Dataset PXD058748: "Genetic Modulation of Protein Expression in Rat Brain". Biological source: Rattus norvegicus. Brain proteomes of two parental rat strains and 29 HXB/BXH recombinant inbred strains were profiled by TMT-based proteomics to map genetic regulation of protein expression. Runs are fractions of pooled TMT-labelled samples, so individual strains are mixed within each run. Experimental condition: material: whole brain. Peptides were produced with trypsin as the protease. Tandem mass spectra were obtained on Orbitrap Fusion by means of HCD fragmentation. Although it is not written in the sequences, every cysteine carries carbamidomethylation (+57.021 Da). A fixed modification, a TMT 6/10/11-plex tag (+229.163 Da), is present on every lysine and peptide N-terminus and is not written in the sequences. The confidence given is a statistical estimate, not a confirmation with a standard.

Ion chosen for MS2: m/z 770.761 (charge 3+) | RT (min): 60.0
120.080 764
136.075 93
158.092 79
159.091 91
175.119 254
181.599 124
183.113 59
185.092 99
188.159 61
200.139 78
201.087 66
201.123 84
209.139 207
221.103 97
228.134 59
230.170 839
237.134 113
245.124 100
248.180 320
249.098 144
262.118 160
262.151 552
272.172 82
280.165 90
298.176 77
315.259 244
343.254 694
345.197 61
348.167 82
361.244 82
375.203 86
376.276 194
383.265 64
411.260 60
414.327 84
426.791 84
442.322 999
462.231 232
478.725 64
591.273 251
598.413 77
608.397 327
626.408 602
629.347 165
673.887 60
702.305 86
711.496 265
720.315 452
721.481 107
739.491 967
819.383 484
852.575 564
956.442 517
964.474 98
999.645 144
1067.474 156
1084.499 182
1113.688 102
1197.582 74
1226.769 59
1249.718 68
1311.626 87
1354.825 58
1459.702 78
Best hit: IVPSLLFNLQHVEEAESR (prob. 99%)
PTMs: only the fixed ones
Monoisotopic mass: 2309.2582 Da
Matched intensity: 85%
Backbone bonds with an ion: 15 of 17
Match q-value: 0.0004
Source protein: EFR3 homolog B (Efr3b, A0A8I5ZM57)
Position in protein: 196-213
Stretches of unproven order: P3-S4, A15-E16
Fragment matches: 120.080 Imm-F, 158.092 y1-NH3, 175.119 y1, 183.113 int. SL-H2O, 185.092 int. PS, 200.139 int. NL-CO, 201.087 int. EA, 201.123 int. SL, 209.139 int. HV-CO, 228.134 int. NL, 230.170 intact tag, 237.134 int. HV, 245.124 y2-NH3, 262.118 int. FN, 262.151 y2, 280.165 int. PSL-H2O, 298.176 int. PSL, 315.259 a1, 343.254 b1, 375.203 int. LFN, 411.260 int. PSLL, 414.327 a2, 442.322 b2, 462.231 y4, 478.725 y8²⁺, 591.273 y5, 598.413 a4, 608.397 b4-H2O, 626.408 b4, 702.305 y6-H2O, 711.496 a5, 720.315 y6, 721.481 b5-H2O, 739.491 b5, 819.383 y7, 852.575 b6, 956.442 y8, 999.645 b7, 1067.474 y9-NH3, 1084.499 y9, 1113.688 b8, 1197.582 y10, 1226.769 b9, 1311.626 y11, 1354.825 b10